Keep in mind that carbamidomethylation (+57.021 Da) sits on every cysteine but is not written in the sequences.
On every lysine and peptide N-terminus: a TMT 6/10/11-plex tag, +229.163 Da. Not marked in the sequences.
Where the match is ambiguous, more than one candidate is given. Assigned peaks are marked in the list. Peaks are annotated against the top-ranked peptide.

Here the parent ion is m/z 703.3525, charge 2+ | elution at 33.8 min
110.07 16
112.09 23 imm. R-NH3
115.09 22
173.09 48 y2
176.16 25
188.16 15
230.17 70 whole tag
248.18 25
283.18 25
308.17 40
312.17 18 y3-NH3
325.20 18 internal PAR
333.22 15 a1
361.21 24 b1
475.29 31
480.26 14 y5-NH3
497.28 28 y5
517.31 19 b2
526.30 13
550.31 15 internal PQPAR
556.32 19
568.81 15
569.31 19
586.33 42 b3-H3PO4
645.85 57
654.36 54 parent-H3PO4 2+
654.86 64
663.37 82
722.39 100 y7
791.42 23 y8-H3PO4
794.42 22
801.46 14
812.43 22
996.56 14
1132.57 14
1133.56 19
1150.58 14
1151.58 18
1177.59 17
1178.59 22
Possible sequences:
1. MRS[+79.9663]PQPARPG, 99%
Modifications: phosphorylation on S3
Precursor mass error: +0.3 ppm
Intensity explained: 44%
Bond coverage: 5 of 9
Protein's organism: Homo sapiens
Observed mass: 1404.690 Da

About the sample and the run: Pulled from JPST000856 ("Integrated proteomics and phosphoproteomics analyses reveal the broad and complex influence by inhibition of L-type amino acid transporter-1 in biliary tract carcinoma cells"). The sample comes from Homo sapiens. Sample conditions: strain: KKU-100; material: biliary tract cancer cells; extract: IMAC phosphopeptide enrichment. The enzyme used for digestion was trypsin. MS used: Q Exactive.